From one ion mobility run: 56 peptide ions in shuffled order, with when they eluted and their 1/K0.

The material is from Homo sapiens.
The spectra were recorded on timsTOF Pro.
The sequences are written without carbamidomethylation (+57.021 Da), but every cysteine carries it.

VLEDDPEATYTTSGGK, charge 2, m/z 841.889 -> 1/K0 1.069, RT 39.6 min
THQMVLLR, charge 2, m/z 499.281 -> 1/K0 0.875, RT 29.6 min
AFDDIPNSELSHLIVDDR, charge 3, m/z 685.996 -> 1/K0 0.888, RT 76.5 min
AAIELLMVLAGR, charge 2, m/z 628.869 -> 1/K0 0.947, RT 96.4 min
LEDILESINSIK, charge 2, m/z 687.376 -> 1/K0 0.994, RT 77.4 min
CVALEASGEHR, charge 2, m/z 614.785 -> 1/K0 0.919, RT 20.2 min
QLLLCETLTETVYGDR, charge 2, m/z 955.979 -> 1/K0 1.167, RT 81.8 min
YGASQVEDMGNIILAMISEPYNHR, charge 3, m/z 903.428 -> 1/K0 1.097, RT 106.1 min
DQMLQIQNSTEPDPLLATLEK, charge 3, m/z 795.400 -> 1/K0 0.942, RT 89.1 min
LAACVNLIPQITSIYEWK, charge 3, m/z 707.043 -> 1/K0 0.964, RT 100.7 min
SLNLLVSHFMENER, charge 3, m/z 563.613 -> 1/K0 0.845, RT 70.0 min
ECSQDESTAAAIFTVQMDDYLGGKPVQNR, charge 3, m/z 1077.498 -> 1/K0 1.077, RT 83.0 min
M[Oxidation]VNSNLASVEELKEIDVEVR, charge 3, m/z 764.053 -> 1/K0 0.987, RT 69.3 min
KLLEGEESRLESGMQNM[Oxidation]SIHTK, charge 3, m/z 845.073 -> 1/K0 1.100, RT 48.5 min
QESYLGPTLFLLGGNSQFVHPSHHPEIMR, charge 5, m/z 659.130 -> 1/K0 0.977, RT 77.8 min
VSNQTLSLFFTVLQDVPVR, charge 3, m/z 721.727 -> 1/K0 0.973, RT 108.9 min
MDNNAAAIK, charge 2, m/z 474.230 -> 1/K0 0.860, RT 19.2 min
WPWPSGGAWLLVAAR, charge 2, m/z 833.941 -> 1/K0 1.055, RT 101.6 min
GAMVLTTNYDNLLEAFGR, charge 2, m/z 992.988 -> 1/K0 1.195, RT 95.1 min
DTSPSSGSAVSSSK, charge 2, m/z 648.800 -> 1/K0 0.932, RT 15.7 min
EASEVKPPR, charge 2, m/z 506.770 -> 1/K0 0.850, RT 14.4 min
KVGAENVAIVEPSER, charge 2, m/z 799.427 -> 1/K0 1.040, RT 37.0 min
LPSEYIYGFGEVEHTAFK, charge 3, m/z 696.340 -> 1/K0 0.978, RT 74.3 min
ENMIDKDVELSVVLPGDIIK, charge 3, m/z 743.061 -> 1/K0 0.917, RT 88.2 min
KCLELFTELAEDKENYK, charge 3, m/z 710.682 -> 1/K0 0.975, RT 58.2 min
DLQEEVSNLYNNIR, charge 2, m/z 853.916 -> 1/K0 1.073, RT 82.5 min
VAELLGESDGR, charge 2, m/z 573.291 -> 1/K0 0.890, RT 38.0 min
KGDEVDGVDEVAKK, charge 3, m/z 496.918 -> 1/K0 0.782, RT 22.8 min
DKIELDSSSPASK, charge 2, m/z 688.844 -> 1/K0 0.959, RT 28.1 min
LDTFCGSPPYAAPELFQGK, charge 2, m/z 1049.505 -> 1/K0 1.194, RT 76.2 min
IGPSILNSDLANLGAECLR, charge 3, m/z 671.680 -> 1/K0 0.941, RT 85.3 min
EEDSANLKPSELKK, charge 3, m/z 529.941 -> 1/K0 0.797, RT 23.6 min
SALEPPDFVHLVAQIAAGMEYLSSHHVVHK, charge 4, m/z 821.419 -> 1/K0 1.023, RT 106.9 min
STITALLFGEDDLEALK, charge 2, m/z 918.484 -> 1/K0 1.151, RT 99.6 min
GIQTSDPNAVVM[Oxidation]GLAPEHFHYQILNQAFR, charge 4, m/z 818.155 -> 1/K0 1.015, RT 79.8 min
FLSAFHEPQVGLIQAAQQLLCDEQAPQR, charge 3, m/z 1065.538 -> 1/K0 1.102, RT 100.4 min
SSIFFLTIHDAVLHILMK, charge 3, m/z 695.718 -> 1/K0 0.940, RT 104.3 min
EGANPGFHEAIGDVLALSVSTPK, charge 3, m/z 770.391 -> 1/K0 1.041, RT 80.7 min
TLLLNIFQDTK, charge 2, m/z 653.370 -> 1/K0 0.985, RT 83.4 min
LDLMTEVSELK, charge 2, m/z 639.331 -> 1/K0 0.961, RT 76.2 min
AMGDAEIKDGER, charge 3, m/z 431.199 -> 1/K0 0.778, RT 22.6 min
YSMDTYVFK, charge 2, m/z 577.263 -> 1/K0 0.896, RT 55.0 min
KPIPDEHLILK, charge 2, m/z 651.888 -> 1/K0 0.989, RT 38.7 min
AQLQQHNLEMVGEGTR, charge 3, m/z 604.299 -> 1/K0 0.858, RT 36.9 min
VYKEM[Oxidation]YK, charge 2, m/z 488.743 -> 1/K0 0.828, RT 2.8 min
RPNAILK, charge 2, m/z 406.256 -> 1/K0 0.792, RT 11.4 min
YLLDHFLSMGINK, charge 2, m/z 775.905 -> 1/K0 1.063, RT 80.6 min
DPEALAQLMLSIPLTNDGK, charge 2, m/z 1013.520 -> 1/K0 1.174, RT 106.0 min
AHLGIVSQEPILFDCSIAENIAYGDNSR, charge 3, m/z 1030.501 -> 1/K0 1.052, RT 87.6 min
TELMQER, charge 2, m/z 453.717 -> 1/K0 0.800, RT 22.6 min
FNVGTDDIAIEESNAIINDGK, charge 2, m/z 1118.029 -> 1/K0 1.230, RT 77.9 min
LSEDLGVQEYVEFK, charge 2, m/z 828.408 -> 1/K0 1.084, RT 70.6 min
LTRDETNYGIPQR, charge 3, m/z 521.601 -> 1/K0 0.787, RT 31.9 min
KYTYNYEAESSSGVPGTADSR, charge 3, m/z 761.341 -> 1/K0 0.910, RT 37.5 min
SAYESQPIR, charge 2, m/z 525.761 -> 1/K0 0.847, RT 23.8 min
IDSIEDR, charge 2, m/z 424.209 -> 1/K0 0.770, RT 21.8 min